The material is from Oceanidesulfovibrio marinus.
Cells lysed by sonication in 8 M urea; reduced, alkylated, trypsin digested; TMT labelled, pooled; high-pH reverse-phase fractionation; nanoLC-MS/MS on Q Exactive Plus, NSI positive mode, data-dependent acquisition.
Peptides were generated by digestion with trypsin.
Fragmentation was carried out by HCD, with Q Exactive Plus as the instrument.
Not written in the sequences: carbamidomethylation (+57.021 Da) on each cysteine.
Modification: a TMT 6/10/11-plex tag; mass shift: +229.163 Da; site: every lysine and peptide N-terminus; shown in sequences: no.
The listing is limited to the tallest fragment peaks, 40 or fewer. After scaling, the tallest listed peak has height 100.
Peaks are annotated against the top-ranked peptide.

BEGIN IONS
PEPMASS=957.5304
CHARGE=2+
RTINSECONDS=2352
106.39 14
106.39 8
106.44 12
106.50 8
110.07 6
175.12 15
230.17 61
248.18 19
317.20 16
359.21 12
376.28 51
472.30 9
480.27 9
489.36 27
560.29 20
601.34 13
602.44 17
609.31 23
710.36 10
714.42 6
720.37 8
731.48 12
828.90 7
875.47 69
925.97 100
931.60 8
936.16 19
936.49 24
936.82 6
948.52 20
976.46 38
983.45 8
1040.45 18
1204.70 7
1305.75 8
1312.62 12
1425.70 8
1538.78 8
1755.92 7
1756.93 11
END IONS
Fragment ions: 376.28 y1, 489.36 y2, 602.44 y3, 731.48 y4, 931.60 y6, 1204.70 y9, 1305.75 y10, 317.20 b1, 480.27 b2, 609.31 b3, 710.36 b4, 983.45 b7, 1312.62 b10, 1425.70 b11, 1538.78 b12, 948.52 p-H2O++, 230.17 intact tag
Peptide call: SYETGSESIEILK
Probability correct: 0.99
Close rivals: none close
Calculated monoisotopic mass: 1913.0399 Da
Mass error: +3.3 ppm
Backbone bonds with an ion: 9 of 12
Protein: ABC transporter ATP-binding protein (DQK91_13215, A0A6P1ZG65)
Organism: Oceanidesulfovibrio marinus
Order not shown by the fragments: G5-E7, S8-I9